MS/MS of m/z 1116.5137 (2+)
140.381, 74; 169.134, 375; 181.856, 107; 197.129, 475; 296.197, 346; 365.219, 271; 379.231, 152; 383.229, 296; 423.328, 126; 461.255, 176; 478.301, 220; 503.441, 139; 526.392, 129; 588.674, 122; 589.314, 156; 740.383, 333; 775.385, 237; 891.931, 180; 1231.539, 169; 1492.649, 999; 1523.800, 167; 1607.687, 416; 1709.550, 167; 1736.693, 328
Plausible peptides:
1. PVVSIEDPFDQDDWGAWQK (very strong)
Chemical formula: C102H142N24O33
Error: -1.9 ppm
Matched intensity: 75%
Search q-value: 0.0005
Protein: Alpha-enolase (ENO1, P06733)
Protein positions: 288-306
Fragment annotation:
y12	1492.649
b2	197.129
y13	1607.687
a2	169.134
b3	296.197
b7	740.383
y14	1736.693
b4	383.229
b4-H2O	365.219
y6	775.385
b5-H2O	478.301
y3	461.255
y5	589.314

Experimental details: Taxon: Homo sapiens. Cleaved with trypsin. Instrument used: Q Exactive HF. Fragmentation used: HCD.